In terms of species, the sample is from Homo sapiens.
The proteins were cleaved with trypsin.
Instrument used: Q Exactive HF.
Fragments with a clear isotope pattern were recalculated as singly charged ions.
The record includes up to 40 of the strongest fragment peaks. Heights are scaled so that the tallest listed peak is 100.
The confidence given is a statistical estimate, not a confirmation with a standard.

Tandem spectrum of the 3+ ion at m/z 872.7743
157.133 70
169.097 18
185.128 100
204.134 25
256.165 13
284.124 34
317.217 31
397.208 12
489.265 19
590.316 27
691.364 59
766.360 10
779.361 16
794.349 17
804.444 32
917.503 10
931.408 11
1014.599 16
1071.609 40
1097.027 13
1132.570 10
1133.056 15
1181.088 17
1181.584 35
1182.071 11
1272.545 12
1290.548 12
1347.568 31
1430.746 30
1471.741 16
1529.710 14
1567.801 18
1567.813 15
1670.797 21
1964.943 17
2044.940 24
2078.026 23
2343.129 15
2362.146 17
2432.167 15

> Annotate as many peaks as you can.
y(2)	204.134
y(3)	317.217
y(5)	489.265
y(6)	590.316
y(7)	691.364
y(8)	804.444
y(10)	1014.599
y(11)	1071.609
y(15)	1430.746
y(16)	1567.813
y(19)	1964.943
y(20)	2078.026
y(21)++	1097.027
y(22)++	1132.570
y(23)++	1181.088
y(24)	2432.167
b(2)	185.128
b(3)	256.165
y(23)-H2O	2343.129
a(2)	157.133
int(AP)	169.097
int(PAD)	284.124
int(PADL)	397.208
y(23)++ isotope	1181.584

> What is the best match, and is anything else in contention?
ALAPADLMEHHSGSQGPLLTTGDLGK
Estimated probability: 0.99

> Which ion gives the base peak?
The peak at m/z 185.128 is the ion b(2), which here means the first 2 residues (AL), charge 1+.